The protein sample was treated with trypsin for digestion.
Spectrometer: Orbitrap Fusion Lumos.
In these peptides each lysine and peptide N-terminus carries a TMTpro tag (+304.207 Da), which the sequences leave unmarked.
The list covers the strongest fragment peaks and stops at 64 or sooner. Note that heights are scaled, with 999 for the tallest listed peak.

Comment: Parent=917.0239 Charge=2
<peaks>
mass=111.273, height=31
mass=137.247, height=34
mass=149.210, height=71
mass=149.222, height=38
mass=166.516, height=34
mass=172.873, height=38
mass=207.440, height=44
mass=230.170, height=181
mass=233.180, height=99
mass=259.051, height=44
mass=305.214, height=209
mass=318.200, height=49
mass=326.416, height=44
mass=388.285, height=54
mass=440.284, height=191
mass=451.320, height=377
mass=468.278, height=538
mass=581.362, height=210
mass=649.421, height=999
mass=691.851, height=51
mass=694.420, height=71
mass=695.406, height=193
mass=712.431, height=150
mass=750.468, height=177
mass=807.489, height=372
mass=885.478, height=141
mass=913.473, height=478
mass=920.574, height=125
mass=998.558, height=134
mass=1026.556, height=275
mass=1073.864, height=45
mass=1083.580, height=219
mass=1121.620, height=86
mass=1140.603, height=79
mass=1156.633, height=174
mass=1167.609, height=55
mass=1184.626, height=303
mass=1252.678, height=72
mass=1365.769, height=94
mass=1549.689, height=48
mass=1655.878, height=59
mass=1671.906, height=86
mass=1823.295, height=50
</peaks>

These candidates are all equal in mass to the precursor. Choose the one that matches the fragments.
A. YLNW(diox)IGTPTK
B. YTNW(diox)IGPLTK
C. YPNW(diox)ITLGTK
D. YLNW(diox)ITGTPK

A fits best. In terms of matched b and y ions, the counts are 14 for A, 3 for B, 3 for C and 12 for D.

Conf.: 0.90
Peak assignments:
* 451.320 = y1
* 649.421 = y3
* 750.468 = y4
* 807.489 = y5
* 920.574 = y6
* 1252.678 = y8
* 1365.769 = y9
* 468.278 = b1
* 581.362 = b2
* 695.406 = b3
* 913.473 = b4
* 1026.556 = b5
* 1083.580 = b6
* 1184.626 = b7
* 1121.620 = y7-NH3
* 1167.609 = b7-NH3
* 440.284 = a1
* 885.478 = a4
* 998.558 = a5
* 1156.633 = a7
* 305.214 = intact tag